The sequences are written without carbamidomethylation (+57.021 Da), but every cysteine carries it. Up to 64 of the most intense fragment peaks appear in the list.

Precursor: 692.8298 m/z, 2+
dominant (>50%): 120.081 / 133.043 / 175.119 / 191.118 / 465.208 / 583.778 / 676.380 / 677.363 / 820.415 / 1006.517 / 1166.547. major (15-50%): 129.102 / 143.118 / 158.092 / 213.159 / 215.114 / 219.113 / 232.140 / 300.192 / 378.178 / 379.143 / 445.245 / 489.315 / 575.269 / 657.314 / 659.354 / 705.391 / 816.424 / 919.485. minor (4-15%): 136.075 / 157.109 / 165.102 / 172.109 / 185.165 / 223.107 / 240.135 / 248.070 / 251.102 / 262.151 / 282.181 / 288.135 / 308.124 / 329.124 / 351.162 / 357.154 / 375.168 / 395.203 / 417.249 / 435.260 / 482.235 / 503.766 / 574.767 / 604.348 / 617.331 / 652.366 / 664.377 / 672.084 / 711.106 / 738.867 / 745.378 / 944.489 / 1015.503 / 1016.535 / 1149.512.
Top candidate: AFCSVDTDKVSR (confidence 0.99)
Modified residues: only the fixed ones
Theoretical neutral mass: 1383.6453 Da
Share of listed intensity explained: 55%
Backbone bonds with an ion: 9 of 11
Protein match: Sushi domain-containing protein (LOC127362481, A0A8P4GD71)
Organism: Dicentrarchus labrax
Assignments:
m/z 1006.52: y9
m/z 820.42: y7
m/z 133.04: imm. C(cam)
m/z 175.12: y1
m/z 191.12: a2
m/z 1166.55: y10
m/z 583.78: y10^2+
m/z 120.08: imm. F
m/z 919.49: y8
m/z 705.39: y6
m/z 219.11: b2
m/z 489.32: y4
m/z 379.14: b3
m/z 158.09: y1-NH3
m/z 657.31: y11^2+
m/z 575.27: y10-NH3^2+
m/z 262.15: y2
m/z 248.07: internal-CS
m/z 574.77: y10-H2O^2+
m/z 503.77: y9^2+
m/z 157.11: y1-H2O
m/z 1149.51: y10-NH3

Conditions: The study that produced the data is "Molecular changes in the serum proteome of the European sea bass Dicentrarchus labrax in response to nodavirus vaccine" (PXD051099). The sample analysed here came from Dicentrarchus labrax. Sample details: material: blood serum. enzyme=trypsin. Acquired on Orbitrap Exploris 480.